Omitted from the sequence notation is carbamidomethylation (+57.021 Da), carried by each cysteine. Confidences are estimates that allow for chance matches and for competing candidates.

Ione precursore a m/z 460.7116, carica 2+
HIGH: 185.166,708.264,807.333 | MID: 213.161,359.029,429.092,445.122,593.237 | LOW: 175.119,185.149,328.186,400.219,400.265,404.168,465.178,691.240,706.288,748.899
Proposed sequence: IVDQ[Deamidated]CER, 0.98
Modified residues: deamidation on Q4 | Precursor error: +1.9 ppm | Matched intensity: 85% | Organism: Homo sapiens | Residues the ladder does not order: Q4-E6
Assigned peaks:
y1 175.119
a2 185.166
b2 213.161
b3 328.186
y6 2+ 404.168
y4 593.237
y5-NH3 691.240
y5 708.264
y6 807.333

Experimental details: Organism of origin: Homo sapiens. The digesting enzyme was trypsin. Fragmentation | HCD.